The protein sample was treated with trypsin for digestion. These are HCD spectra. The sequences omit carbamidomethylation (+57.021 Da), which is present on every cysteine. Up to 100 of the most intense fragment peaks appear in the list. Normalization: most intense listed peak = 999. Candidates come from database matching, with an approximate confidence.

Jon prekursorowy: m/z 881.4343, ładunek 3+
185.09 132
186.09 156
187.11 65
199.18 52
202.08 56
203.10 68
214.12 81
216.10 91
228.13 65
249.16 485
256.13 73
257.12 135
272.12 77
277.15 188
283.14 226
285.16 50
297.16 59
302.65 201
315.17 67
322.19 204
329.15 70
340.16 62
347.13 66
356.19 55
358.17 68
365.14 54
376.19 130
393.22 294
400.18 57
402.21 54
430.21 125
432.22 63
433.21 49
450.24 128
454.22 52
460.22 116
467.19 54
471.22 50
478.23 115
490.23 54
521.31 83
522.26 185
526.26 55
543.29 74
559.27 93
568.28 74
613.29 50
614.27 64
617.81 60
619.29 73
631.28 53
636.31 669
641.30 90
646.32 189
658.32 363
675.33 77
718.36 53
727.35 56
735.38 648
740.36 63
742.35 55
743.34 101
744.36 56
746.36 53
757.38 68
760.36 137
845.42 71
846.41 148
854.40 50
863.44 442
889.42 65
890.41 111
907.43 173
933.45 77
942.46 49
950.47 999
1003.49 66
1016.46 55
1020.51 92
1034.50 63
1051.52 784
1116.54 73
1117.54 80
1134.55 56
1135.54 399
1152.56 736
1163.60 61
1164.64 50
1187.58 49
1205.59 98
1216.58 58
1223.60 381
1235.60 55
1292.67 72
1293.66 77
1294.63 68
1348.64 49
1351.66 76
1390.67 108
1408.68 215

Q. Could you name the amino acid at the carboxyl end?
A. R, arginine.

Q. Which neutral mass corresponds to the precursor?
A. 2641.281 Da [(m/z − 1.00728) × 3].

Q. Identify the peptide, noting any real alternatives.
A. LYGGSPANFLDVGGAATTSQVNEAFR
Confidence: 99%

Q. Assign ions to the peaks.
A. 322.19 y(2), 393.22 y(3), 522.26 y(4), 636.31 y(5), 735.38 y(6), 863.44 y(7), 432.22 y(7) 2+, 950.47 y(8), 1051.52 y(9), 526.26 y(9) 2+, 1152.56 y(10), 1223.60 y(11), 1294.63 y(12), 1351.66 y(13), 1408.68 y(14), 1034.50 y(20) 2+, 277.15 b(2), 478.23 b(5), 646.32 b(7), 760.36 b(8), 907.43 b(9), 1020.51 b(10), 1135.54 b(11), 1348.64 b(14), 619.29 y(5)-NH3, 718.36 y(6)-NH3, 845.42 y(7)-H2O, 846.41 y(7)-NH3, 933.45 y(8)-NH3, 1134.55 y(10)-H2O, 568.28 y(10)-NH3 2+, 1205.59 y(11)-H2O, 1390.67 y(14)-H2O, 460.22 b(5)-H2O, 742.35 b(8)-H2O, 743.34 b(8)-NH3, 889.42 b(9)-H2O, 890.41 b(9)-NH3, 1003.49 b(10)-NH3, 1117.54 b(11)-H2O, 1216.58 b(12)-H2O, 249.16 a(2), 450.24 a(5), 185.09 internal SP, 186.09 internal AN, 202.08 internal GGS, 203.10 internal TT, 214.12 internal VN, 216.10 internal SQ, 228.13 internal QV, 256.13 internal SPA, 257.12 internal GGAA, 272.12 internal DVG, 283.14 internal PAN, 285.16 internal VGGA, 297.16 internal SQV-H2O, 315.17 internal SQV, 329.15 internal DVGG, 365.14 internal YGGS, 376.19 internal FLD, 430.21 internal PANF, 471.22 internal QVNE, 490.23 internal NFLD, 543.29 internal PANFL, 658.32 internal PANFLD